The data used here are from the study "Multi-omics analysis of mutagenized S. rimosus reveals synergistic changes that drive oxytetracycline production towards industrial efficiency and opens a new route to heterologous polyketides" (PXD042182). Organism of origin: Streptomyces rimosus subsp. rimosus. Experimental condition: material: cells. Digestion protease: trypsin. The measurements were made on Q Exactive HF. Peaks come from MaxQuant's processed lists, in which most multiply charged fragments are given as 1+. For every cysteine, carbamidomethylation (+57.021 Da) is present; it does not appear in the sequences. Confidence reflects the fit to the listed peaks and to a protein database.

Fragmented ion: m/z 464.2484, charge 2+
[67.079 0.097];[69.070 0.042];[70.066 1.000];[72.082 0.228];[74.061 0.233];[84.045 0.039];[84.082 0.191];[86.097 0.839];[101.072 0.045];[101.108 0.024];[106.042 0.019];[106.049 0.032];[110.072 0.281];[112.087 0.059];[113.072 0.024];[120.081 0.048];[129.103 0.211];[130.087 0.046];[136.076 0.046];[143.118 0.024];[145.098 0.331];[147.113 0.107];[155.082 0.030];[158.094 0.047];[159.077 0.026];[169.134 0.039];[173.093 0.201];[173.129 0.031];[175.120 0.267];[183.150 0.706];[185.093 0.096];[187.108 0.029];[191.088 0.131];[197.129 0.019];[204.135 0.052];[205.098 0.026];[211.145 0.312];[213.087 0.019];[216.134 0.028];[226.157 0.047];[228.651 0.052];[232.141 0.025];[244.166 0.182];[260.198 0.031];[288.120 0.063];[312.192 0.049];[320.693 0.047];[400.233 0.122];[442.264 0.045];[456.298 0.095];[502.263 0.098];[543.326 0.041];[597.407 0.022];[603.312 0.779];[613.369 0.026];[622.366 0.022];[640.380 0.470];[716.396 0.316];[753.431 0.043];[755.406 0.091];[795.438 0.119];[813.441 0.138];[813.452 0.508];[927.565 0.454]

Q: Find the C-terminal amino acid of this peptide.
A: The residue is arginine (R).

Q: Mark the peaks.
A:
175.120: y1
456.298: y4
228.651: y4++
543.326: y5
640.380: y6
320.693: y6++
755.406: y7
173.093: b2
288.120: b3
158.094: y1-NH3
622.366: y6-H2O
155.082: b2-H2O
74.061: a1
145.098: a2
70.066: imm P
86.097: imm L/I
112.087: imm R-NH3

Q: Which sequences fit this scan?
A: TADPSPALR - very high, 99%

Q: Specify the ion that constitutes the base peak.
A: The peak at m/z 70.066 comes from imm P, that is, the immonium ion of proline.

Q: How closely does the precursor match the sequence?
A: Against the calculated m/z of 464.2483, the error is +0.1 ppm.